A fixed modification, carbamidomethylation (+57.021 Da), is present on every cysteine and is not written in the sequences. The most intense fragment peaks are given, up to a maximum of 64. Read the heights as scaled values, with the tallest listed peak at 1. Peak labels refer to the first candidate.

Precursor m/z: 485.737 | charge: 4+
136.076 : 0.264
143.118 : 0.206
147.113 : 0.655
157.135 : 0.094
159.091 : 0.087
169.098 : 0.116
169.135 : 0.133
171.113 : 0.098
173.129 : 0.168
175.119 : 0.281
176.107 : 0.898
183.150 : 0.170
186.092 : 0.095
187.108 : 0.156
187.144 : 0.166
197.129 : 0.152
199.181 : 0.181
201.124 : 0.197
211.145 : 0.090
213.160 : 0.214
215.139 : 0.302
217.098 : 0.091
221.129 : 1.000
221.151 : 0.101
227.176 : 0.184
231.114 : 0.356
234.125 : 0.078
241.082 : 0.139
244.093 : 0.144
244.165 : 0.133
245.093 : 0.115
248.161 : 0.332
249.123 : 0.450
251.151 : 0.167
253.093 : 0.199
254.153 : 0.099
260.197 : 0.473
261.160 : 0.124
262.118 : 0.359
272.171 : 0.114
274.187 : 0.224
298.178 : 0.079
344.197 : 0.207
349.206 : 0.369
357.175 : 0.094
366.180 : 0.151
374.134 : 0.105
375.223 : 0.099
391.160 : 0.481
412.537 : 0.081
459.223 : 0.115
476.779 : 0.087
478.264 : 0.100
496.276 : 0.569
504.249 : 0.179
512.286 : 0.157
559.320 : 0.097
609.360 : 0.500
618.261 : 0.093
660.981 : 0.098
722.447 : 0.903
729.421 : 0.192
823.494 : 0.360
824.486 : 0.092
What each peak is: {"147.113": "y1", "260.197": "y2", "375.223": "y3", "512.286": "y4", "262.118": "b2", "391.160": "b3", "504.249": "b4", "245.093": "b2-NH3", "374.134": "b3-NH3", "618.261": "b5-NH3", "234.125": "a2"}
Ranked matches:
1. FNELMEEGIDHLHDLK | very likely
Modified residues: none | Chemical formula: C85H130N22O28S | Calculated monoisotopic mass: 1938.9146 Da | Matched intensity: 19% | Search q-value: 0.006 | Protein's organism: Caenorhabditis elegans | Observed mass: 1938.919 Da | Order taken from the database: F1-N2, M5-L12
Apparently also in the isolation window: FTLIFTTK (2+), giving y2 248.161, b2 249.123, y3 349.206, y4 496.276, y5 609.360, y6 722.447, y7 823.494

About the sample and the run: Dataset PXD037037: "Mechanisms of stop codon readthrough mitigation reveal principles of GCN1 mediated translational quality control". Species listed for the study: Caenorhabditis elegans and Homo sapiens. Digest: trypsin. Recorded with HCD fragmentation (instrument: Q Exactive HF).